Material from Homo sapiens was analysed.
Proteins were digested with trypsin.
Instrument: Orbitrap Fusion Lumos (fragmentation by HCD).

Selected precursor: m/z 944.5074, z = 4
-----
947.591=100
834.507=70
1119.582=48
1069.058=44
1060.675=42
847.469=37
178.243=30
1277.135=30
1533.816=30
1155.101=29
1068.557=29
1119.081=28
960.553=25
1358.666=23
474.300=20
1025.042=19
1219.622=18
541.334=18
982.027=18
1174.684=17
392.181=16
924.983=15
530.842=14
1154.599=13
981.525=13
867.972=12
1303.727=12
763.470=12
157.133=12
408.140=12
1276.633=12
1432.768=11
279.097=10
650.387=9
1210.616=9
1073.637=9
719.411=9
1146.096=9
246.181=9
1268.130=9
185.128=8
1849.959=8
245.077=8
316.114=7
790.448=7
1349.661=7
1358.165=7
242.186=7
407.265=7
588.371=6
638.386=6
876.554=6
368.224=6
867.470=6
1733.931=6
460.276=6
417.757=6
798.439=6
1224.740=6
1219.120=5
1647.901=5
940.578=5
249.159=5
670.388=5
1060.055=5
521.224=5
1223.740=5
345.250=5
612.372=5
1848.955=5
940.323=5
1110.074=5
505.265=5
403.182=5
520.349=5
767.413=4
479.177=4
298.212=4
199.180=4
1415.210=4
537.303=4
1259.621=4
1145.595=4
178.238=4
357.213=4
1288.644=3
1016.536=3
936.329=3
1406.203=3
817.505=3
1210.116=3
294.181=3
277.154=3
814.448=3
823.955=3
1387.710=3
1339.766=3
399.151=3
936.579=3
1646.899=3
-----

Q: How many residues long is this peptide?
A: 35 amino acid residues.

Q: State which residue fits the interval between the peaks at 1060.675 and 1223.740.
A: The difference is 163.065, which corresponds to tyrosine (Y), residue mass 163.063.

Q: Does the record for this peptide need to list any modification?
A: No modifications to list.

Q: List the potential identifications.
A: AILKDPPVILYDEATSSLDSITEETILGAMKDVVK, probability 0.99

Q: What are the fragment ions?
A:
246.181	y2
345.250	y3
460.276	y4
588.371	y5
719.411	y6
790.448	y7
847.469	y8
960.553	y9
1073.637	y10
1174.684	y11
1303.727	y12
1432.768	y13
1533.816	y14
767.413	y14++
1646.899	y15
823.955	y15++
1733.931	y16
867.470	y16++
1848.955	y17
924.983	y17++
981.525	y18++
1025.042	y19++
1068.557	y20++
1119.081	y21++
1154.599	y22++
1219.120	y23++
1276.633	y24++
1358.165	y25++
185.128	b2
298.212	b3
541.334	b5
638.386	b6
368.224	b7++
834.507	b8
417.757	b8++
947.591	b9
474.300	b9++
1060.675	b10
530.842	b10++
1223.740	b11
612.372	b11++
1016.536	y19-NH3++
1110.074	y21-H2O++
1145.595	y22-H2O++
1146.096	y22-NH3++
1210.116	y23-H2O++
1210.616	y23-NH3++
1268.130	y24-NH3++
1349.661	y25-NH3++
1406.203	y26-NH3++
157.133	a2
242.186	int. LK
245.077	int. DE
249.159	int. LY-CO
277.154	int. LY
279.097	int. YD
294.181	int. PPV
316.114	int. DEA
357.213	int. LKD
392.181	int. LYD
403.182	int. SSLD
407.265	int. PPVI
408.140	int. YDE
479.177	int. YDEA
505.265	int. ILYD
520.349	int. PPVIL
521.224	int. LYDE
867.972	y16++ M+1
982.027	y18++ M+1
1069.058	y20++ M+1
1119.582	y21++ M+1
1155.101	y22++ M+1
1224.740	b11 M+1
1277.135	y24++ M+1
1647.901	y15 M+1
1849.959	y17 M+1

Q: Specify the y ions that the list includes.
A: y2, y3, y4, y5, y6, y7, y8, y9, y10, y11, y12, y13, y14, y15, y16, y17, y18, y19, y20, y21, y22, y23, y24 and y25.

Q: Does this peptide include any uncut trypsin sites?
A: Cleavage did not occur after K4 and K31; the total is 2.